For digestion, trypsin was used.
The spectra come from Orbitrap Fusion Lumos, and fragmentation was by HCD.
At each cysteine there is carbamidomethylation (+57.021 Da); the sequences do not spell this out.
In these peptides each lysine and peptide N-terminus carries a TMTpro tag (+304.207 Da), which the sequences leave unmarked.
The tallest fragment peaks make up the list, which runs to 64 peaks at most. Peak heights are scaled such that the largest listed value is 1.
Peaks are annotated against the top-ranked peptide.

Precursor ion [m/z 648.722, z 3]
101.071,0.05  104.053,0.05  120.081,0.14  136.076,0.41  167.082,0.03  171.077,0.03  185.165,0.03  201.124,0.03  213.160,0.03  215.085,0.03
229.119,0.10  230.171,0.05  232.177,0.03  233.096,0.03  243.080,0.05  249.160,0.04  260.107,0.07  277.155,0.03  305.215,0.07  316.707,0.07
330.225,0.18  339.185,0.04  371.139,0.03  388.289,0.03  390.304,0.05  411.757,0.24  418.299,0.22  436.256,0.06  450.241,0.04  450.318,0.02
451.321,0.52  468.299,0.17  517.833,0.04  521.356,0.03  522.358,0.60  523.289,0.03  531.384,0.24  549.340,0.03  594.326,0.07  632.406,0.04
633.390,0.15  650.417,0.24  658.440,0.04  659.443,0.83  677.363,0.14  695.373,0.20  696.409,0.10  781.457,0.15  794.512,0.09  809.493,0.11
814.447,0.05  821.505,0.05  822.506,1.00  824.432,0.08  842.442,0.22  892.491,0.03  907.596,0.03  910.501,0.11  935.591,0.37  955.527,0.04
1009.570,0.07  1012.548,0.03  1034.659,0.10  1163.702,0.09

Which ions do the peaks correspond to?
451.321 y1 +K | 522.358 y2 +A | 650.417 y3 +Q | 781.457 y4 +M | 910.501 y5 +E | 1009.570 y6 +V | 418.299 b1 +I | 531.384 b2 +I | 659.443 b3 +Q | 822.506 b4 +Y | 935.591 b5 +I | 1034.659 b6 +V | 1163.702 b7 +E | 632.406 y3-H2O | 633.390 y3-NH3 | 892.491 y5-H2O | 390.304 a1 | 794.512 a4 | 907.596 a5 | 185.165 internal IV-CO | 201.124 internal VE-CO | 213.160 internal IV | 229.119 internal VE | 249.160 internal YI-CO | 260.107 internal MQ | 277.155 internal YI | 101.071 imm Q | 104.053 imm M | 136.076 imm Y | 305.215 whole tag

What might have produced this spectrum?
IIQYIVEMQAK
Reliability: 99%

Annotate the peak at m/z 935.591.
m/z 935.591 is assigned as b5, that is, the first 5 residues (IIQYI), charge 1+.

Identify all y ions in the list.
y1, y2, y3, y4, y5 and y6.

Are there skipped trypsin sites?
Zero missed sites.